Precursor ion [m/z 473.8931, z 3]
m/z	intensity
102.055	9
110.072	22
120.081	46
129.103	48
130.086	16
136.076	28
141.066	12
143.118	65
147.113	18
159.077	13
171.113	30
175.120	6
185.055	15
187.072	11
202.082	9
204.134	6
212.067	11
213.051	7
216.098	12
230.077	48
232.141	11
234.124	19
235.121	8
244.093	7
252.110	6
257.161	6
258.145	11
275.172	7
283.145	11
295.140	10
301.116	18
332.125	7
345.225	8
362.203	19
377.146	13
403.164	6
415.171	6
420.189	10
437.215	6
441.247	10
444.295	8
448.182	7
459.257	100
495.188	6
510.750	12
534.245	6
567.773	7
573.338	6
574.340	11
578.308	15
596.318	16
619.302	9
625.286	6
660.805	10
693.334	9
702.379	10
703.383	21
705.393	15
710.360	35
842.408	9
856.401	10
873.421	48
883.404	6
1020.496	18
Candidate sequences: {"VADNFYNHPSQK": "almost certain, 99%"}
Formula: C63H90N18O20; Theoretical neutral mass: 1418.6579 Da; Precursor error: -0.3 ppm; Matched intensity: 75%; Backbone bonds with an ion: 11 of 11; Protein match: UDP-N-acetylmuramoyl-L-alanyl-D-glutamate--2,6-diaminopimelate ligase (murE, Q182Z8); Location: 90-101; Protein's organism: Clostridioides difficile; Order not shown by the fragments: none
Peak identities:
102.055	9	unassigned
110.072	22	imm. H
120.081	46	imm. F
129.103	48	y1-18
130.086	16	y1-17
136.076	28	imm. Y
141.066	12	unassigned
143.118	65	a2
147.113	18	y1
159.077	13	internal AD-28
171.113	30	b2
175.120	6	unassigned
185.055	15	unassigned
187.072	11	internal AD
202.082	9	internal DN-28
204.134	6	unassigned
212.067	11	unassigned
213.051	7	unassigned
216.098	12	internal SQ
230.077	48	internal DN
232.141	11	unassigned
234.124	19	unassigned
235.121	8	internal HP
244.093	7	unassigned
252.110	6	internal NH
257.161	6	y2-18
258.145	11	a3
275.172	7	y2
283.145	11	unassigned
295.140	10	unassigned
301.116	18	internal ADN
332.125	7	unassigned
345.225	8	unassigned
362.203	19	y3
377.146	13	internal DNF
403.164	6	unassigned
415.171	6	internal YNH
420.189	10	unassigned
437.215	6	y7^2+
441.247	10	y4-18
444.295	8	unassigned
448.182	7	internal ADNF
459.257	100	y4
495.188	6	unassigned
510.750	12	y8^2+
534.245	6	unassigned
567.773	7	y9^2+
573.338	6	unassigned
574.340	11	unassigned
578.308	15	y5-18
596.318	16	y5
619.302	9	unassigned
625.286	6	y10^2+
660.805	10	y11^2+
693.334	9	y6-17
702.379	10	unassigned
703.383	21	unassigned
705.393	15	unassigned
710.360	35	y6
842.408	9	unassigned
856.401	10	y7-17
873.421	48	y7
883.404	6	unassigned
1020.496	18	y8
Looks chimeric with: NEEEVIGR/2 at m/z 473.23, with y1 (175.120); y2 (232.141); b2 (244.093); y3 (345.225); y4 (444.295); y5 (573.338); y6 (702.379)

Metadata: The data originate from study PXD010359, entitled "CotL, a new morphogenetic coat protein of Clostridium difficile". Material from Clostridioides difficile 630 was analysed. Sample conditions: strain: 630; material: spores; extract: total spore proteins, urea 8 M. Digestion enzyme: trypsin. Precursors were fragmented using HCD; instrument: Q Exactive HF.